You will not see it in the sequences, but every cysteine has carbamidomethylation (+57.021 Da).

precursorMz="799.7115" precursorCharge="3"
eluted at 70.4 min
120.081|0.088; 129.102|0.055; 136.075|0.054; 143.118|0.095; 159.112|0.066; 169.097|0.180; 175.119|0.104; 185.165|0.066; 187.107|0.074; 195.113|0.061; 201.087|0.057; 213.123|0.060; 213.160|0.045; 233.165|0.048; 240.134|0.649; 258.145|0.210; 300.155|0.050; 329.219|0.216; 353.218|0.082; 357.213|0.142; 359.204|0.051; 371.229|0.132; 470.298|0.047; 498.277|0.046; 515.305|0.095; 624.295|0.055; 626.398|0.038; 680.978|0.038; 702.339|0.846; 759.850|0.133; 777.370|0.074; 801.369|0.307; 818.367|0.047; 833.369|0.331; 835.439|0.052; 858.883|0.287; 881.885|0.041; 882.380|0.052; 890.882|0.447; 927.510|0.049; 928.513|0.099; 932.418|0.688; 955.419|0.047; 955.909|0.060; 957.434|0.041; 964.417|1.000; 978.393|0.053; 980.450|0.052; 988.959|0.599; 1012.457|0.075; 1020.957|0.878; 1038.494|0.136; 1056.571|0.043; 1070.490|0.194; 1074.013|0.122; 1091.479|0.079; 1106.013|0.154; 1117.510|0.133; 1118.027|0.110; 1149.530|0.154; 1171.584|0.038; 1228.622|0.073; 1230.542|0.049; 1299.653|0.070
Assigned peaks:
175.119 y1
515.305 y4
624.295 y10^2
702.339 y12^2
759.850 y13^2
833.369 y14^2
890.882 y15^2
964.417 y16^2
1020.957 y17^2
1070.490 y18^2
1106.013 y19^2
1149.530 y20^2
187.107 b2
258.145 b3
357.213 b4
470.298 b5
498.277 y4-NH3
957.434 y8-NH3
1230.542 y10-NH3
801.369 y14-CH4SO^2
858.883 y15-CH4SO^2
881.885 y15-H2O^2
932.418 y16-CH4SO^2
955.419 y16-H2O^2
955.909 y16-NH3^2
988.959 y17-CH4SO^2
1038.494 y18-CH4SO^2
1074.013 y19-CH4SO^2
169.097 b2-H2O
240.134 b3-H2O
159.112 a2
329.219 a4
185.165 internal VL-CO
213.160 internal VL
371.229 internal SAVL
120.081 imm F
882.380 y15-H2O^2 13C
Top candidate: VSAVLFDM[+15.9949]DGVLCNSEEPSRR
Confidence in the match: very strong, 99%
Modifications: oxidation on M8 | Elemental formula: C99H161N29O36S2 | Error: +1.1 ppm | Intensity explained: 83% | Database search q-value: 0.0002 | Neutral mass: 2396.113 Da | Order not shown by the fragments: G10-V11, L12-E17, P18-R20

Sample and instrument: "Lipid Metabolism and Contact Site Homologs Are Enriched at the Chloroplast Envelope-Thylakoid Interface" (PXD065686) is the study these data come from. Species of origin: Lathyrus oleraceus. Sample conditions: material: chloroplast membrane fraction; extract: sucrose gradient membrane fraction, in-gel tryptic digest. Digestion: trypsin. Mass spectrometer used: Orbitrap Eclipse.